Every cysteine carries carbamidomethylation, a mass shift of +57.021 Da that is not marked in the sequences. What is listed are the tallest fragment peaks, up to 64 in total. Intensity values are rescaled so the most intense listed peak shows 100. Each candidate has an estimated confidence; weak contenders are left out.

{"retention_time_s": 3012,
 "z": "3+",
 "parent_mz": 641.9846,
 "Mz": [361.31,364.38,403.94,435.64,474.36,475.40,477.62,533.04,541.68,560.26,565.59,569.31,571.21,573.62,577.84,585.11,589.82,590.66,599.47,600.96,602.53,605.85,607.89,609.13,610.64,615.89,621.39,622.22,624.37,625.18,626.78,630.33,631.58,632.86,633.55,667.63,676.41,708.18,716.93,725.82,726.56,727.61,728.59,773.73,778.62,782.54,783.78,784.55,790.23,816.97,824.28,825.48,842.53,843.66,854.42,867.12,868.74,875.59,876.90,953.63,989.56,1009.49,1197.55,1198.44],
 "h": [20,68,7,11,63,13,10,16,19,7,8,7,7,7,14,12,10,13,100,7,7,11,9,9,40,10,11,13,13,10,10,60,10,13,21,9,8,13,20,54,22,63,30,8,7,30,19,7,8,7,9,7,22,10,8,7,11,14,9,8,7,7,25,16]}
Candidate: STGKDYTAEEDPGVISVR, secure
Matched intensity: 57%; Protein: Transaldolase (tal, B5ZQY2); Precursor neutral mass: 1922.932 Da; Order taken from the database: S1-T2, G3-E10, S16-V17
Annotated peaks:
599.47 → b11²⁺
364.38 → y7²⁺
474.36 → y4
727.61 → y7
630.33 → y6
725.82 → b14²⁺
728.59 → y7+i
782.54 → b15²⁺
1197.55 → b11
842.53 → y8
361.31 → y3
716.93 → b14-H2O²⁺
1198.44 → b11+i
875.59 → b17²⁺
624.37 → a6
475.40 → y4+i
868.74 → y16²⁺
843.66 → y8+i
676.41 → b13²⁺
816.97 → b16-H2O²⁺

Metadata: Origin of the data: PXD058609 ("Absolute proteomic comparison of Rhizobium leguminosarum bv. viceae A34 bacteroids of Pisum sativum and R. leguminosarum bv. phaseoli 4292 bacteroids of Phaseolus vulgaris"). Bacteroids purified from nodules, proteins acetone-precipitated, reduced, alkylated, digested with trypsin/Lys-C, spiked with Hi3 Phos B standard; nanoACQUITY UPLC 100 min gradient, LTQ-Orbitrap. Sample details: material: root nodule bacteroids. The proteins underwent trypsin digestion. Acquisition: CID on LTQ Orbitrap. Fragments were measured at unit resolution, so match them within 0.5 m/z.